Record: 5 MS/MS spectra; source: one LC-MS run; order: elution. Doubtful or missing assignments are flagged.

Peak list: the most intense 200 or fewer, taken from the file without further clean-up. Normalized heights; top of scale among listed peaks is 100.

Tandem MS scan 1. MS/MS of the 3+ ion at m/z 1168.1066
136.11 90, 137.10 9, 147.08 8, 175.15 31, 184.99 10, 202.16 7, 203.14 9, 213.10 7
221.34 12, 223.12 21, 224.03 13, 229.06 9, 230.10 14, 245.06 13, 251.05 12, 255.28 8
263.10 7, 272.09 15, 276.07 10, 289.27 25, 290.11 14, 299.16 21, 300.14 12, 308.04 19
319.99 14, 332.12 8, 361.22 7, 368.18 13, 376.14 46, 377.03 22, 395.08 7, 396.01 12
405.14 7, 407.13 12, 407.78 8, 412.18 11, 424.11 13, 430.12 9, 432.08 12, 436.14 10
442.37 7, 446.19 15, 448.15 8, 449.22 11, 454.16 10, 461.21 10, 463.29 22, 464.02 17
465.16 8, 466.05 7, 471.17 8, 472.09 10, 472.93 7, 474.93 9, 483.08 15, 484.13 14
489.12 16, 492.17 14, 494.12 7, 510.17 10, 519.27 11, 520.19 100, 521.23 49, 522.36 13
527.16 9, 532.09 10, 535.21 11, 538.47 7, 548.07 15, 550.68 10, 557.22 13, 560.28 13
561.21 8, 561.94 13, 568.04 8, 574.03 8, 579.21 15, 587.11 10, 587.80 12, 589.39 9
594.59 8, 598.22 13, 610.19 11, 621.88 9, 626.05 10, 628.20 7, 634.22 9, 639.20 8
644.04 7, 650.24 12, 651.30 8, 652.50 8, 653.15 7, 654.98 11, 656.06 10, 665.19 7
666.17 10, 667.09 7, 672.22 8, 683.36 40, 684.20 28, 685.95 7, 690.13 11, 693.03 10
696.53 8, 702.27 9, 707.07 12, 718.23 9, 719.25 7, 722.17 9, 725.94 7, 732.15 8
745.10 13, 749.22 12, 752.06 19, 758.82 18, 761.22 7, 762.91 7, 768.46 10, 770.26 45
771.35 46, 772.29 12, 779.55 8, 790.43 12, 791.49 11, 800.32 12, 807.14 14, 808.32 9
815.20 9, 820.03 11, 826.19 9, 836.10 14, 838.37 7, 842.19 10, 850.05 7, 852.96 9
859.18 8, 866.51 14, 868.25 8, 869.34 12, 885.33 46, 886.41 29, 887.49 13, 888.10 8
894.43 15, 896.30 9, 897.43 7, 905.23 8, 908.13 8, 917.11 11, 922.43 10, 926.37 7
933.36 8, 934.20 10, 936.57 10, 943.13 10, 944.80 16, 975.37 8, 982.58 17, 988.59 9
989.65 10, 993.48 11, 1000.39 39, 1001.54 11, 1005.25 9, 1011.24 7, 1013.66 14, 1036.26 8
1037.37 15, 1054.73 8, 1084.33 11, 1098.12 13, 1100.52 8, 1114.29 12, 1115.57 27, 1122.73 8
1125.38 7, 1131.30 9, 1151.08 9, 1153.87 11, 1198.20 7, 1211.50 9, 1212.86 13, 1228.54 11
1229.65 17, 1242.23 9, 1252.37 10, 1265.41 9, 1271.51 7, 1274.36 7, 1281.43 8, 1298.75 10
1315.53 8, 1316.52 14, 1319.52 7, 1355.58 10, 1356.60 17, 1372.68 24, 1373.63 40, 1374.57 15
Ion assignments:
- imm Y, 136.11
- b3, 376.14
- y7, 807.14
- y7+i, 808.32
- b9, 1100.52
- y12, 1356.60
Best candidate: FIDDAIEDT[Phospho]SLDSNDDGGEGNGQSYDDDVDND - 0.15; FIDDAIEDTS[Phospho]LDSNDDGGEGNGQSYDDDVDND - 0.10; FIDDAIEDTSLDS[Phospho]NDDGGEGNGQSYDDDVDND - 0.10; FIDDAIEDTSLDSNDDGGEGNGQS[Phospho]YDDDVDND - 0.10

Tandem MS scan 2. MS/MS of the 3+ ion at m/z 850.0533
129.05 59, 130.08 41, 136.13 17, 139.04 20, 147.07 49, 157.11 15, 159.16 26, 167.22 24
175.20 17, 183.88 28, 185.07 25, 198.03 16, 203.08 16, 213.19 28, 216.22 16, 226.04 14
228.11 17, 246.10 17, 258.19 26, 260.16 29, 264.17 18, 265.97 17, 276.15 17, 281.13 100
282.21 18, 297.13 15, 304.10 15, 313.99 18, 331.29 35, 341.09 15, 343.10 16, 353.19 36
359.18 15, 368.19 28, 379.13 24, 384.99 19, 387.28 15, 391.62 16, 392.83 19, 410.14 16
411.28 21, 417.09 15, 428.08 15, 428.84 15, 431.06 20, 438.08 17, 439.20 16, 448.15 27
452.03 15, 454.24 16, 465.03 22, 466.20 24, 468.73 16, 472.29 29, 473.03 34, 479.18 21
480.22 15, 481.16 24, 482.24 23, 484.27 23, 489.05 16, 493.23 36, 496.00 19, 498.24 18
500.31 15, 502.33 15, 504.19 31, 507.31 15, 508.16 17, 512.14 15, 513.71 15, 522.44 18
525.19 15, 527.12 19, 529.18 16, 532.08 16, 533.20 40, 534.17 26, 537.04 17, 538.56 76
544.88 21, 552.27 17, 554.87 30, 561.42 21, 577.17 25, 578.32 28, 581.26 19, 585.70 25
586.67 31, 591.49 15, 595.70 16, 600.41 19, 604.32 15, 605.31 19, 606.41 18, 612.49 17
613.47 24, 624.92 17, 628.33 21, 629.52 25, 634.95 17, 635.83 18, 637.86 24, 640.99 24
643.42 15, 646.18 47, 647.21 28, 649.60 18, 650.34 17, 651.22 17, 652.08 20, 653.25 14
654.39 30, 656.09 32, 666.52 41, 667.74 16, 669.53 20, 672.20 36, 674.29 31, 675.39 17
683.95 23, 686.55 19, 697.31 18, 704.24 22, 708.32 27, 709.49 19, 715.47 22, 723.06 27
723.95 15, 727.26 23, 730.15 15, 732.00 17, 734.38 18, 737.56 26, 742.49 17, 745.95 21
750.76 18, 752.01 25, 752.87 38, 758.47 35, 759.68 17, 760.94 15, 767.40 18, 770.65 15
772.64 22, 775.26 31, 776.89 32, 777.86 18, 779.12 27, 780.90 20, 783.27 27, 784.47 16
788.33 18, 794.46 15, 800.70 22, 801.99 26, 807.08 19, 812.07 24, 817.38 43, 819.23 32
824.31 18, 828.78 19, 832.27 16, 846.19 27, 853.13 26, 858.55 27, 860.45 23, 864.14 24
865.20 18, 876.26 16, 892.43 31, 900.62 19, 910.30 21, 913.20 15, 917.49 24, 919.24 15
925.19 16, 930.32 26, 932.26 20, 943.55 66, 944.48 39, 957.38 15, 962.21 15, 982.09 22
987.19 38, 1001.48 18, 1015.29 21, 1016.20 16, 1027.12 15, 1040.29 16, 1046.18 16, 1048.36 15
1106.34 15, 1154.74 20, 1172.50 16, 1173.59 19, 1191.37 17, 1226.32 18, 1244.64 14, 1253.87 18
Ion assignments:
- y1-H2O, 129.05
- y1, 147.07
- y2, 260.16
- b3-H3PO4, 281.13
- y3, 331.29
- b3, 379.13
- b4, 466.20
- y5, 533.20
- y6, 646.18
- b14²⁺, 745.95
- y7, 775.26
- p-H3PO4³⁺, 817.38
- y17²⁺, 892.43
- y9, 943.55
- y9+i, 944.48
- y11, 1172.50
Best candidate: S[Phospho]PNSNLAGHQSMADNPAELSDALK selected as M+1 - 0.85; SPNS[Phospho]NLAGHQSMADNPAELSDALK selected as M+1 - 0.10
Modifications: phosphorylation on S1 | Protein's organism: Saccharomyces cerevisiae

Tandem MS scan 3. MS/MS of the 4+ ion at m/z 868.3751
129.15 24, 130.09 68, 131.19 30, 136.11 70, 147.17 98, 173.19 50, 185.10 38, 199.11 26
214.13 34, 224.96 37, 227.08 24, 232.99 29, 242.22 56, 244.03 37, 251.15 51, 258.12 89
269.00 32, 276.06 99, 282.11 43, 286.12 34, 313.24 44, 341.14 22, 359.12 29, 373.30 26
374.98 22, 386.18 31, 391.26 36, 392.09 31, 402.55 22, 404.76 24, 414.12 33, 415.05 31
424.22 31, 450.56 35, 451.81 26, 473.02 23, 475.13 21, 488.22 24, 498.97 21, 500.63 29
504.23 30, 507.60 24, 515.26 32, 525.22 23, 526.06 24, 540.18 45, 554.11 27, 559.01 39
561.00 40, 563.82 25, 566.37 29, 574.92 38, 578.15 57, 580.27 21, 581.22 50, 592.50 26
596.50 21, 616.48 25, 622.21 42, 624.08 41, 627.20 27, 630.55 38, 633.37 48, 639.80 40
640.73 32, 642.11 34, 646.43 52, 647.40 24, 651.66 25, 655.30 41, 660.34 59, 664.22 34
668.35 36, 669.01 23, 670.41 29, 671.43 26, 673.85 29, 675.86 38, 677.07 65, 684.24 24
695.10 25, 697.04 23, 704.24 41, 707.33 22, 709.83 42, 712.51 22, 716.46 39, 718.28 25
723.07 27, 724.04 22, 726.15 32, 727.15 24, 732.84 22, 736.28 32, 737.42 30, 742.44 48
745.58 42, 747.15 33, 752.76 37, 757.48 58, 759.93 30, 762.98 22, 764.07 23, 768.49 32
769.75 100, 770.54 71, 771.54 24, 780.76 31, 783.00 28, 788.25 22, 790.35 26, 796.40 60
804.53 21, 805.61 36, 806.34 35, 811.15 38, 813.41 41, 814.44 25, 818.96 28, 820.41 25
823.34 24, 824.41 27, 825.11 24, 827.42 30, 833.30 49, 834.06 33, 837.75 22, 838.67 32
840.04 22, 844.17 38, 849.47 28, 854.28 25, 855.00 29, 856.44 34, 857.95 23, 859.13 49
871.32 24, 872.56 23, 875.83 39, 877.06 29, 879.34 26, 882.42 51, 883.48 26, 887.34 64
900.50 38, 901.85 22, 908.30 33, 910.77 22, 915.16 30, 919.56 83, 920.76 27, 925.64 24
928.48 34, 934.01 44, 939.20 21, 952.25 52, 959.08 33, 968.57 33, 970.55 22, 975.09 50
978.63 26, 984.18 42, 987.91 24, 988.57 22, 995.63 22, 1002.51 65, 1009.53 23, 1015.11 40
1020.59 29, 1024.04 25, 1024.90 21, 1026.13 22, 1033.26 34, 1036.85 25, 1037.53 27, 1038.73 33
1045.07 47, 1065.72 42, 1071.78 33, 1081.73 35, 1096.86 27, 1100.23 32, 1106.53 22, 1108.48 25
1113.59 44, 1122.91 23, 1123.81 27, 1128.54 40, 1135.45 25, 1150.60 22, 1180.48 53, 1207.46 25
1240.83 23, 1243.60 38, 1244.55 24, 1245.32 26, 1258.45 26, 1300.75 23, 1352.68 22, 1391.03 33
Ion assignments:
- imm Y, 136.11
- y1, 147.17
- a2, 214.13
- b2, 242.22
- y2, 276.06
- b3, 313.24
- y3, 391.26
- y4, 504.23
- b5, 540.18
- y5, 633.37
- b6, 655.30
- b7, 712.51
- b8, 813.41
- b8+i, 814.44
- p-H3PO4⁴⁺, 844.17
- b9, 900.50
- y16²⁺, 968.57
- b18²⁺, 1002.51
- y17²⁺ or b28-H3PO4³⁺, 1033.26
- b11, 1128.54
- y9, 1180.48
- b12, 1243.60
- b12+i, 1244.55
- y11, 1352.68
Best candidate: LQAARN[Deamidated]GTSIDDYEGDES[Phospho]DGDRIYDEIDEK - 0.90
Modifications: deamidation on N6 and phosphorylation on S18 | Protein's organism: Saccharomyces cerevisiae

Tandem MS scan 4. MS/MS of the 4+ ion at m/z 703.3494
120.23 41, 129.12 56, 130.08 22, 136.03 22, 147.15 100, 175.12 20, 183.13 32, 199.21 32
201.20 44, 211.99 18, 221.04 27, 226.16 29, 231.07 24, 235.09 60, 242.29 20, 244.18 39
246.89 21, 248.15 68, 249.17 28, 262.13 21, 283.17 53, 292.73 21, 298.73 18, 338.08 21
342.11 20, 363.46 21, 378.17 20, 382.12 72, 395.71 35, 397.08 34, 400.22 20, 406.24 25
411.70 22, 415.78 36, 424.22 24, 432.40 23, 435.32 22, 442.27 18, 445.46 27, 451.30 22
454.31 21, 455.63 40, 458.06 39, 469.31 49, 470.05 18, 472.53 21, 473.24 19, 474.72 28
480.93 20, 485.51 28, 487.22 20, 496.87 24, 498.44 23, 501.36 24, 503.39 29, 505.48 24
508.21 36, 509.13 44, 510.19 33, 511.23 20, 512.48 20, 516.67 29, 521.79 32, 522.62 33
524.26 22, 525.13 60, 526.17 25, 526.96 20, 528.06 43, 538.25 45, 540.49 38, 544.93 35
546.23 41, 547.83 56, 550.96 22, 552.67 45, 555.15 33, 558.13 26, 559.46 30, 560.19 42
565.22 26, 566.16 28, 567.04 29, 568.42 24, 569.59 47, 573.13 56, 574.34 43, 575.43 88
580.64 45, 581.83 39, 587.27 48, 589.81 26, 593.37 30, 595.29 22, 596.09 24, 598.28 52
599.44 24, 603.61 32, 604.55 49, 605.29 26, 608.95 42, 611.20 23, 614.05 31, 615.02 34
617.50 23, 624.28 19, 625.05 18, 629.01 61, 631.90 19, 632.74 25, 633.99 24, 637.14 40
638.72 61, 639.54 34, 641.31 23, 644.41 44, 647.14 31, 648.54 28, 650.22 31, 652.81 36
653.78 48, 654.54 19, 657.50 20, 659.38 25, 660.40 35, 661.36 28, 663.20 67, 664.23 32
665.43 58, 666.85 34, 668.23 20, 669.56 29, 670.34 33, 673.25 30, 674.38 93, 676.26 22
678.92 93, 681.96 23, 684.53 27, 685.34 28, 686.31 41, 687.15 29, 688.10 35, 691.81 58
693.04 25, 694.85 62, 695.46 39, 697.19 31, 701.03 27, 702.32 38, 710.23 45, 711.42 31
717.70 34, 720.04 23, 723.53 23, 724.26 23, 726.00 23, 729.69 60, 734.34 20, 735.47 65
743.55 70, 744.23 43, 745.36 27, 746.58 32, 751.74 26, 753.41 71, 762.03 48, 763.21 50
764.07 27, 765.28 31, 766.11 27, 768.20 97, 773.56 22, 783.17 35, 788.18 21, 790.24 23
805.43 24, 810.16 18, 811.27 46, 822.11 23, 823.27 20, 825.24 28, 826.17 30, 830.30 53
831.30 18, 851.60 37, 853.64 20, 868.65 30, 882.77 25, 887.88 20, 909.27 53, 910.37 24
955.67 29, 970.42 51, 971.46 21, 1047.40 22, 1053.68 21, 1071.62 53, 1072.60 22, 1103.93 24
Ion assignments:
- imm F, 120.23
- a1 or y1-H2O, 129.12
- y1, 147.15
- y2, 248.15
- y4, 508.21
- b12²⁺, 652.81
- p-H3PO4⁴⁺, 678.92
- y12²⁺, 697.19
- y6, 710.23
- y8, 970.42
- y8+i, 971.46
- y9, 1071.62
- y9+i, 1072.60
Best candidate: RGS[Phospho]VPANFHGNSLSPHTFISDLFTK selected as M+1 - 0.99
Modifications: phosphorylation on S3 | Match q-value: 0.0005 | Protein's organism: Saccharomyces cerevisiae

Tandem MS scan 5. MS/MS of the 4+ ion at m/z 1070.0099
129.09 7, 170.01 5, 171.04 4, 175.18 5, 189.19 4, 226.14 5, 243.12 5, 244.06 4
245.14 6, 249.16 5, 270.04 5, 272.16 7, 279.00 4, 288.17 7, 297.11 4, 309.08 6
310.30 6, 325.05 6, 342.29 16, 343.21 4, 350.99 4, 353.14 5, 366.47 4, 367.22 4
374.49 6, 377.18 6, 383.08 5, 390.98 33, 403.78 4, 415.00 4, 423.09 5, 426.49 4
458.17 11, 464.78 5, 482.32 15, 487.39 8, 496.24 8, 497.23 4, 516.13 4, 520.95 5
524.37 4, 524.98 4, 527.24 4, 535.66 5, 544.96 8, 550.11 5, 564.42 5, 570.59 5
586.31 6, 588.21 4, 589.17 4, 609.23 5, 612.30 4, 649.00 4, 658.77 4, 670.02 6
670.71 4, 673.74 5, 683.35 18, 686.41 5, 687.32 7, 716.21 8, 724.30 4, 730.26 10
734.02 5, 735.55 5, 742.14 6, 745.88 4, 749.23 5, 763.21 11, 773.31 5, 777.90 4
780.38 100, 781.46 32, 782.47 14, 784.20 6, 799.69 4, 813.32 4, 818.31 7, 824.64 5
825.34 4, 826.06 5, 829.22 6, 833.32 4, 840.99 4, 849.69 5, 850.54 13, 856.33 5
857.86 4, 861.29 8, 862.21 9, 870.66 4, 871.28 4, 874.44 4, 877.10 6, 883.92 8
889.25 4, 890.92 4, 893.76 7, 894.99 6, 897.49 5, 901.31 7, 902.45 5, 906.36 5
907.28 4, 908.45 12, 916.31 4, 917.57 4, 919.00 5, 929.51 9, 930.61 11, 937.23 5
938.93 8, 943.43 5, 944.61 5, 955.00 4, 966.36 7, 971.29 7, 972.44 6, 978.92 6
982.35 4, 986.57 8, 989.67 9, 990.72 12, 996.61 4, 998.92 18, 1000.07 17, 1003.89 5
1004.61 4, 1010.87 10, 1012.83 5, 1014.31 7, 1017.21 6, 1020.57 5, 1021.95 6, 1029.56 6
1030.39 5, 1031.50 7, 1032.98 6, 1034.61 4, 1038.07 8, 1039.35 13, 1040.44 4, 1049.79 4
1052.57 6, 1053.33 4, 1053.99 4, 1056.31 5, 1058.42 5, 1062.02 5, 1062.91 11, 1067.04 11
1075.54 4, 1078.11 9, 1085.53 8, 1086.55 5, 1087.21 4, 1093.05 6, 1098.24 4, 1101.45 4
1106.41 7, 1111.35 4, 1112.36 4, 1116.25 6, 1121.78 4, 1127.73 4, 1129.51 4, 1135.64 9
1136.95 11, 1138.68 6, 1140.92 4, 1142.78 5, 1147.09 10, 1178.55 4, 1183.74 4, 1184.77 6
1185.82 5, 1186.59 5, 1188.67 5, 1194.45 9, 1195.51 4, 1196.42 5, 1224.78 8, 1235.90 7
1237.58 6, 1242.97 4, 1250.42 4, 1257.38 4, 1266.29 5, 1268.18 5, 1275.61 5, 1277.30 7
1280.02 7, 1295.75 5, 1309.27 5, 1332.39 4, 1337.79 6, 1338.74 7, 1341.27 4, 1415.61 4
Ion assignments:
- y1, 175.18
- y2, 272.16
- b3, 288.17
- y6²⁺, 342.29
- y7²⁺, 390.98
- y4, 487.39
- y5, 586.31
- y6, 683.35
- y7, 780.38
- y7+i, 781.46
- y16²⁺, 908.45
- b18²⁺, 998.92
- y11, 1194.45
- y11+i, 1195.51
Best candidate: SISPYRQGNGDHKIDDLVGS[Phospho]PGSTDYLEDDAIPPVTNPR selected as M+1 - 0.25; SIS[Phospho]PYRQGNGDHKIDDLVGSPGSTDYLEDDAIPPVTNPR selected as M+1 - 0.15; SISPY[Phospho]RQGNGDHKIDDLVGSPGSTDYLEDDAIPPVTNPR selected as M+1 - 0.10; SISPYRQGNGDHKIDDLVGSPGS[Phospho]TDYLEDDAIPPVTNPR selected as M+1 - 0.10

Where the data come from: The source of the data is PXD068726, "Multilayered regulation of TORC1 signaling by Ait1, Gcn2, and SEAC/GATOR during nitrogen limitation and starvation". Sample organism: Saccharomyces cerevisiae. Proteolysis: trypsin. The instrument was Orbitrap Fusion Lumos. Expect fragment mass errors of up to 0.5 m/z.